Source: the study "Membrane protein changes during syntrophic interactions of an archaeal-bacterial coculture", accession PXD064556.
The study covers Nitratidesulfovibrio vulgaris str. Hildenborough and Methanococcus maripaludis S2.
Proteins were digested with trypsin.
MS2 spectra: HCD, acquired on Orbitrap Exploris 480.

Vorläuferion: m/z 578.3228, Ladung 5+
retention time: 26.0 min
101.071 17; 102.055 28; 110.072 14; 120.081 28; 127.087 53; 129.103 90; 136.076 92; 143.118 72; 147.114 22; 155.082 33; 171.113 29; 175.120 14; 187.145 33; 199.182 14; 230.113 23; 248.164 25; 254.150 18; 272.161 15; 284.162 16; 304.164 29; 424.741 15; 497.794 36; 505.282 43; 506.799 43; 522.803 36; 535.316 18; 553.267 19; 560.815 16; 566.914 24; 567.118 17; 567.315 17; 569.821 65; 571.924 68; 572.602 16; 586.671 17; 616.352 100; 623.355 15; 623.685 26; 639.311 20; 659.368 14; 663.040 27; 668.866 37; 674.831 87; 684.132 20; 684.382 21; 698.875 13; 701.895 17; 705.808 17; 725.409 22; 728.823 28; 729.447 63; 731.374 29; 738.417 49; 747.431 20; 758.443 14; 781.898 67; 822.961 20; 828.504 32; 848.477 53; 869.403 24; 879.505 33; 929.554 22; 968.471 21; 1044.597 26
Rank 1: GPVKINEYTQIELKTEPVTELKETK 0.99
Modifications: none | Precursor error: +6.4 ppm | Share of listed intensity explained: 37% | Cleavages seen: 14 of 24 | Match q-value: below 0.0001 | Protein's organism: Methanococcus maripaludis | Observed mass: 2886.578 Da
Fragment matches:
101.071 17 "immonium Q"; 102.055 28 "immonium E"; 110.072 14 "unknown"; 120.081 28 "unknown"; 127.087 53 "a2"; 129.103 90 "y1-H2O"; 136.076 92 "immonium Y"; 143.118 72 "unknown"; 147.114 22 "y1"; 155.082 33 "b2"; 171.113 29 "unknown"; 175.120 14 "unknown"; 187.145 33 "unknown"; 199.182 14 "unknown"; 230.113 23 "unknown"; 248.164 25 "y2"; 254.150 18 "b3"; 272.161 15 "unknown"; 284.162 16 "unknown"; 304.164 29 "unknown"; 424.741 15 "y7²⁺"; 497.794 36 "unknown"; 505.282 43 "unknown"; 506.799 43 "unknown"; 522.803 36 "y9²⁺"; 535.316 18 "unknown"; 553.267 19 "unknown"; 560.815 16 "unknown"; 566.914 24 "y24⁵⁺"; 567.118 17 "y24⁵⁺+i"; 567.315 17 "y24⁵⁺+2i"; 569.821 65 "unknown"; 571.924 68 "unknown"; 572.602 16 "unknown"; 586.671 17 "y15³⁺"; 616.352 100 "unknown"; 623.355 15 "unknown"; 623.685 26 "unknown"; 639.311 20 "unknown"; 659.368 14 "unknown"; 663.040 27 "y17³⁺"; 668.866 37 "unknown"; 674.831 87 "unknown"; 684.132 20 "unknown"; 684.382 21 "unknown"; 698.875 13 "unknown"; 701.895 17 "y12²⁺"; 705.808 17 "unknown"; 725.409 22 "unknown"; 728.823 28 "unknown"; 729.447 63 "unknown"; 731.374 29 "unknown"; 738.417 49 "b7"; 747.431 20 "y6"; 758.443 14 "y13²⁺"; 781.898 67 "unknown"; 822.961 20 "y14²⁺"; 828.504 32 "unknown"; 848.477 53 "y7"; 869.403 24 "unknown"; 879.505 33 "y15²⁺"; 929.554 22 "unknown"; 968.471 21 "unknown"; 1044.597 26 "y9"